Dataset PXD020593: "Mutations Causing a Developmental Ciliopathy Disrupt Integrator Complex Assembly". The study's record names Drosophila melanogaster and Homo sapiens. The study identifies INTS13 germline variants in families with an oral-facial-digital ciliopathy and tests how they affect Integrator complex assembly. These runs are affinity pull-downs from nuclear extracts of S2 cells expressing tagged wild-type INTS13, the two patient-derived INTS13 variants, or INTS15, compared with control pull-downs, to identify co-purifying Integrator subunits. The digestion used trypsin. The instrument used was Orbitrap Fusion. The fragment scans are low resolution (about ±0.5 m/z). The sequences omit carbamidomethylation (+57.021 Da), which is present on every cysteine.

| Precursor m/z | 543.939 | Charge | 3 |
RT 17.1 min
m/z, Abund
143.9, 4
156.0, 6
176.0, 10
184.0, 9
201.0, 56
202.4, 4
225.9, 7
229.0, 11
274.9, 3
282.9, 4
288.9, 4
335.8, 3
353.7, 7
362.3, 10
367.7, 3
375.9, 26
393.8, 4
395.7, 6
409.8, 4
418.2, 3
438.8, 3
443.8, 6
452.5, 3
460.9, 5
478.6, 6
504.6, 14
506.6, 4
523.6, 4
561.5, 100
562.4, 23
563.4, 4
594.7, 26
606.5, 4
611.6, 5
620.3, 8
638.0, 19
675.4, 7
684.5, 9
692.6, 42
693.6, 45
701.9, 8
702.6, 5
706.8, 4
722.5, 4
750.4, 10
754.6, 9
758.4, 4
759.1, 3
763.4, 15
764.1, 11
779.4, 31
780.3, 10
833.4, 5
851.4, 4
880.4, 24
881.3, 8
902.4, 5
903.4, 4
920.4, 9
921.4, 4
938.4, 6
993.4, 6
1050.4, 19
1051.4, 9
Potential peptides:
  NLQSHGLTSMGESLR, secure, 99%
Elemental formula: C66H112N22O24S
Calculated mass: 1628.7941 Da
Cleavages seen: 10 of 14
Protein: Integrator complex subunit 6 (IntS6, Q9W485)
Protein positions: 82-96
Protein's organism: Drosophila melanogaster
Observed mass: 1628.795 Da
Fragment ions: 375.9 b7^2+, 561.5 y5, 562.4 y5 iso1, 594.7 y11^2+, 638.0 y12^2+, 675.4 y6-NH3, 692.6 y6, 701.9 y13^2+, 750.4 b7, 758.4 y14^2+, 779.4 y7, 780.3 y7 iso1, 851.4 b8, 880.4 y8, 881.3 y8 iso1, 920.4 b9-H2O, 921.4 b9-H2O iso1, 938.4 b9, 993.4 y9, 1050.4 y10, 1051.4 y10 iso1